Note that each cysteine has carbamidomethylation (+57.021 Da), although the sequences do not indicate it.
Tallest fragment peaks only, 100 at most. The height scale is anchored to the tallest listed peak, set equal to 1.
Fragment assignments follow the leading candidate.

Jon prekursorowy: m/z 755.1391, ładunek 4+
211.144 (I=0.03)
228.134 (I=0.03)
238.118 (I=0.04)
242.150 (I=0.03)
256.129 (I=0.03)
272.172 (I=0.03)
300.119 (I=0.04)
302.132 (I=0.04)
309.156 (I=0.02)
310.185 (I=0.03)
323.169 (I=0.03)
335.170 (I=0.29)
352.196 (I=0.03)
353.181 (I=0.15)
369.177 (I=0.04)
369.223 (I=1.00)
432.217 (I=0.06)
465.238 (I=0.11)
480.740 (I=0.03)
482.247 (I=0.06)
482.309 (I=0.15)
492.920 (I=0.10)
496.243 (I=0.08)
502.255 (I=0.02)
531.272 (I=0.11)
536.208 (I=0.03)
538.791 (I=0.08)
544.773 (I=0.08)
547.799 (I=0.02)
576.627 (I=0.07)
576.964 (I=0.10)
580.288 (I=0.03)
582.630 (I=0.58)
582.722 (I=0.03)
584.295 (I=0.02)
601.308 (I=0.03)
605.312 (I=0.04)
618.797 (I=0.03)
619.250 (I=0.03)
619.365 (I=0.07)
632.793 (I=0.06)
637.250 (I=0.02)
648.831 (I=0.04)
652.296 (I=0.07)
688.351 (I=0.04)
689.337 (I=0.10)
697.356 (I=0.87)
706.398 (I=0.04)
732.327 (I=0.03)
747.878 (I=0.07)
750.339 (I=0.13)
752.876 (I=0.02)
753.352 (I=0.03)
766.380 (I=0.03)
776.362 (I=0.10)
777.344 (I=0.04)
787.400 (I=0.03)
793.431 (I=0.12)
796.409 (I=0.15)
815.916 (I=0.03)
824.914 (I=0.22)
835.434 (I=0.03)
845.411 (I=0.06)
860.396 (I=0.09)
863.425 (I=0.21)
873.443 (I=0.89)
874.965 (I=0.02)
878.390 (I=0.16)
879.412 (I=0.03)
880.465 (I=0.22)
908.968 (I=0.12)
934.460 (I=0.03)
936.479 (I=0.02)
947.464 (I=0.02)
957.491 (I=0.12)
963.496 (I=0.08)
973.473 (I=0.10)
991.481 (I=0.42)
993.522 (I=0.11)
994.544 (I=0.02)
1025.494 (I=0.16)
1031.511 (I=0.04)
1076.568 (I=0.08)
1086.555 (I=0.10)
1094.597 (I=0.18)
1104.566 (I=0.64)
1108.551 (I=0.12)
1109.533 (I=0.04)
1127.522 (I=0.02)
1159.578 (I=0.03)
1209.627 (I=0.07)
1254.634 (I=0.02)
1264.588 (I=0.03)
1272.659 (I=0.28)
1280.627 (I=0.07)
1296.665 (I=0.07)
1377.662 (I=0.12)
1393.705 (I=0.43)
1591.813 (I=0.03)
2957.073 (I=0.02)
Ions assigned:
272.172	y2
369.223	y3
482.309	y4
619.365	y5
310.185	y5^2
706.398	y6
793.431	y7
880.465	y8
1094.597	y10
547.799	y10^2
1209.627	y11
605.312	y11^2
1296.665	y12
648.831	y12^2
1393.705	y13
697.356	y13^2
465.238	y13^3
747.878	y14^2
1591.813	y15
796.409	y15^2
531.272	y15^3
824.914	y16^2
873.443	y17^2
582.630	y17^3
908.968	y18^2
957.491	y19^2
242.150	b3
777.344	b8
878.390	b9
991.481	b10
496.243	b10^2
1104.566	b11
601.308	b12^2
1272.659	b13
352.196	y3-NH3
863.425	y8-NH3
432.217	y8-NH3^2
1076.568	y10-H2O
538.791	y10-H2O^2
688.351	y13-H2O^2
787.400	y15-H2O^2
815.916	y16-H2O^2
860.396	b9-H2O
973.473	b10-H2O
1086.555	b11-H2O
1254.634	b13-H2O
211.144	internal LP
238.118	internal GPT-H2O
256.129	internal GPT
300.119	internal PSD
323.169	internal PAPG
353.181	internal PGPT
536.208	internal PN[Deamidated]GHE
Proposed sequence: LGAPN[Deamidated]GHETLLPAPGPTPSDTLSSSHLPPR
Match confidence: 85%
Alternatives: another sequence or form (15%)
Mass error: +0.6 ppm
Matched intensity: 76%
Bonds covered: 21 of 29
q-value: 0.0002
Taxon: Mus musculus
Neutral mass: 3016.527 Da

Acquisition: Origin (species): Mus musculus. The study asks how Anks3 mediates cilia-dependent polycystin signaling in the kidney. Anks3 was immunoprecipitated from primary kidney cell cultures of an inducible Pkd1 conditional mouse line, with (Pkd1 knockout) or without (wild type) in vitro doxycycline induction, three mice each. The Anks3 interactors and phosphorylation changes were compared by label-free proteomics. The sample: strain: Pkd1 flox/flox; Pax8rtTA; TetOCre; material: primary kidney cell culture; extract: anti-Anks3 immunoprecipitate, 75 kDa gel band. Enzymatic digestion was performed using trypsin. The data come from Q Exactive Plus.